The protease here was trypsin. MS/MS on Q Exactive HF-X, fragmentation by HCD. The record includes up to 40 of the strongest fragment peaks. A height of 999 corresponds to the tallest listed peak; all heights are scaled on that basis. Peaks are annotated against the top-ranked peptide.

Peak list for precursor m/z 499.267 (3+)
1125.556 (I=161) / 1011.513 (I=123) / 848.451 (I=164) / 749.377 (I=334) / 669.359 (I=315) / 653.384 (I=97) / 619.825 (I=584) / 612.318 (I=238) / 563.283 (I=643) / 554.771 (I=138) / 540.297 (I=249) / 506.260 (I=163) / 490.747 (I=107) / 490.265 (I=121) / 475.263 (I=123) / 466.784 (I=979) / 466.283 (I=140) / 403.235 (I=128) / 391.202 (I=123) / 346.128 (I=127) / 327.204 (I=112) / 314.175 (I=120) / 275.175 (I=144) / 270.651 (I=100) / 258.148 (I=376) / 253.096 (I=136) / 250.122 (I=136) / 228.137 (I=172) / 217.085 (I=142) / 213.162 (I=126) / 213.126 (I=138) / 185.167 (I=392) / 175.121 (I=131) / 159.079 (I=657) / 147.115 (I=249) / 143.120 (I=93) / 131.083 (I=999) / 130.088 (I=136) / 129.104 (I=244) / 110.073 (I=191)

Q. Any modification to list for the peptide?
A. No, none to report.

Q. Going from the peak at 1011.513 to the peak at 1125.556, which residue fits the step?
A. With a residue mass of 114.043, asparagine (N) matches the gap of 114.043.

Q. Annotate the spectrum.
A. 147.12 is y(1)+, 275.18 is y(2)+, 612.32 is y(5)+, 749.38 is y(6)+, 848.45 is y(7)+, 1011.51 is y(8)+, 506.26 is y(8)++, 1125.56 is y(9)+, 563.28 is y(9)++, 619.83 is y(10)++, 669.36 is y(11)++, 159.08 is b(2)+, 258.15 is b(3)+, 129.10 is y(1)-H2O+, 130.09 is y(1)-NH3+, 554.77 is y(9)-NH3++, 131.08 is a(2)+, 185.17 is VI-CO internal, 213.16 is VI internal, 228.14 is IN internal, 327.20 is VIN internal, 391.20 is INY internal, 110.07 is imm H

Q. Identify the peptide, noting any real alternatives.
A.
* SAVINYVHHAEQK - 99%

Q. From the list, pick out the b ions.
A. b2 and b3.

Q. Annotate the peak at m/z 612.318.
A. m/z 612.318: y(5)+, the last 5 residues (HAEQK), charge 1+.

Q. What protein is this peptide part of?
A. tRNA N6-adenosine threonylcarbamoyltransferase (tsaD, A0AB35G165, Leuconostoc gelidum), residues 215 to 227 (shared; other genes: 1).

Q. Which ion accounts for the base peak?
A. You are looking at a(2)+ at m/z 131.083, which corresponds to the first 2 residues (SA), charge 1+, minus CO.